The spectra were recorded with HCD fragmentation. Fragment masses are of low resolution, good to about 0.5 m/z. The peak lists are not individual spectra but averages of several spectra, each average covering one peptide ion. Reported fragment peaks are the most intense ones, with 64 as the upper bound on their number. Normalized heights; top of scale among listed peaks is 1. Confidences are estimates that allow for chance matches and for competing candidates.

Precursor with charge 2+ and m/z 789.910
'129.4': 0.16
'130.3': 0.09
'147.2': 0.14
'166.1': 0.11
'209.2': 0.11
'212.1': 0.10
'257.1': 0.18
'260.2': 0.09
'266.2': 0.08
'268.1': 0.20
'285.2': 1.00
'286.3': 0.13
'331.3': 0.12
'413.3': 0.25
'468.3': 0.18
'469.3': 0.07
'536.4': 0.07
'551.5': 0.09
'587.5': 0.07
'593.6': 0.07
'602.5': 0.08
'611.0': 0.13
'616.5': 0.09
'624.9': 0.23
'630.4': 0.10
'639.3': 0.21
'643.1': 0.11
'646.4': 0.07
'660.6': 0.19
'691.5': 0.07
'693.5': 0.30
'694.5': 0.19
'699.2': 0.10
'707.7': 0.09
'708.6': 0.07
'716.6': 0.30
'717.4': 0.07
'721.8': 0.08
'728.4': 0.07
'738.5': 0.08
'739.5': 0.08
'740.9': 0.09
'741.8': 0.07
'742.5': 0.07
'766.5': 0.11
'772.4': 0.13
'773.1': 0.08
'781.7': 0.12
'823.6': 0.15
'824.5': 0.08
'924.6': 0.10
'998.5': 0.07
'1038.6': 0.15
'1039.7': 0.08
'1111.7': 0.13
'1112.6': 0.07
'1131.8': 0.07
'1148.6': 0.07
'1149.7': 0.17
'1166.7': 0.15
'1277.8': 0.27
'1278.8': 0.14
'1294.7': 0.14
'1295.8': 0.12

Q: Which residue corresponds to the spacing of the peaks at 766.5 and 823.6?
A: The residue matching the gap of 57.1 is glycine (G), residue mass 57.0.

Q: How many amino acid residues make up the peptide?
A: 14 residues long.

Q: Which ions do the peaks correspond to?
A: 147.2 y1; 260.2 y2; 331.3 y3; 468.3 y4; 766.5 y7; 823.6 y8; 924.6 y9; 1038.6 y10; 1166.7 y11; 1294.7 y12; 716.6 y13++; 285.2 b2; 413.3 b3; 998.5 b9; 1111.7 b10; 624.9 b11++; 691.5 y6-H2O; 1148.6 y11-H2O; 738.5 b6-H2O; 739.5 b6-NH3; 257.1 a2; 728.4 a6; 469.3 y4 M+1; 824.5 y8 M+1; 1039.7 y10 M+1; 1112.6 b10 M+1; 1295.8 y12 M+1

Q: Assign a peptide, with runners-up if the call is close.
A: FHQQNTGGQLHALK
Estimated probability: 99%

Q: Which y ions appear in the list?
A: y1, y2, y3, y4, y7, y8, y9, y10, y11, y12 and y13.

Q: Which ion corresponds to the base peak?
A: The peak at m/z 285.2 is assigned to b2, which represents the first 2 residues (FH), charge 1+.

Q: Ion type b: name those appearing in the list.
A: b2, b3, b9, b10 and b11.

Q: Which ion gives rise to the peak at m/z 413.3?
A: The m/z 413.3 peak is b3, meaning the first 3 residues (FHQ), charge 1+.